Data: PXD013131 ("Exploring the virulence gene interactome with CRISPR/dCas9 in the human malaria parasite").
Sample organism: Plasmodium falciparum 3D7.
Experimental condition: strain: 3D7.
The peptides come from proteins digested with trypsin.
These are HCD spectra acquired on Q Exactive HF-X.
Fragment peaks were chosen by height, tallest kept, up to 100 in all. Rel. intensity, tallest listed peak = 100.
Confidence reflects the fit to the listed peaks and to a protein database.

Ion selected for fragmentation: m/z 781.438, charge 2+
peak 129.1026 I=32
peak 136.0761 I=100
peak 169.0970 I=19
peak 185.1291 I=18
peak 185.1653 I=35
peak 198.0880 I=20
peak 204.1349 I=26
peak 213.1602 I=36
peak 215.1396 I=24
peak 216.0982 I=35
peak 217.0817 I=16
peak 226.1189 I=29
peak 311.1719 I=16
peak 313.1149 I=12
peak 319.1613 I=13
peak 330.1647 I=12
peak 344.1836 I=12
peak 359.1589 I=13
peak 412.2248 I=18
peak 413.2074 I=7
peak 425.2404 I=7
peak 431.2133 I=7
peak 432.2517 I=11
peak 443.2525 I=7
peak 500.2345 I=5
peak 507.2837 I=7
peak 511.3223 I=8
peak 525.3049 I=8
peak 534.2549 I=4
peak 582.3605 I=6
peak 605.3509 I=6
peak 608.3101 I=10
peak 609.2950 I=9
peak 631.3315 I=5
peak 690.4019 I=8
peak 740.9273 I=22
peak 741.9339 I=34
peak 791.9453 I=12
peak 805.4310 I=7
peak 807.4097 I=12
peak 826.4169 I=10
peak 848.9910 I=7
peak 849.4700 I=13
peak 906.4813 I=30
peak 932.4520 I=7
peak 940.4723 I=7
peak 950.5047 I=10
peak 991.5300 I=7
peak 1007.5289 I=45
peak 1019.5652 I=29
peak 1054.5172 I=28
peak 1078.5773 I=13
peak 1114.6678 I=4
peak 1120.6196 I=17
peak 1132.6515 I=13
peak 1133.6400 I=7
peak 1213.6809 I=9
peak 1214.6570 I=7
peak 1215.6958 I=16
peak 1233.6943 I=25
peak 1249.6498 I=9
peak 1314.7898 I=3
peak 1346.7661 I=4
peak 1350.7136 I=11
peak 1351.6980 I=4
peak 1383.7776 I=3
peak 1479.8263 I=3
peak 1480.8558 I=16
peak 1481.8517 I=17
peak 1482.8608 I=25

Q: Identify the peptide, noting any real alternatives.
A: NTITLITDTSILEK [near certain]

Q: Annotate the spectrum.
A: 690.4019 [y6], 805.4310 [y7], 906.4813 [y8], 1019.5652 [y9], 1132.6515 [y10], 1233.6943 [y11], 1346.7661 [y12], 216.0982 [b2], 129.1026 [y1-H2O], 1215.6958 [y11-H2O], 198.0880 [b2-H2O], 311.1719 [b3-H2O], 412.2248 [b4-H2O], 413.2074 [b4-NH3], 525.3049 [b5-H2O], 330.1647 [internal-ITD], 431.2133 [internal-ITDT], 443.2525 [internal-LITD]

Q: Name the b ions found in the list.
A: b2.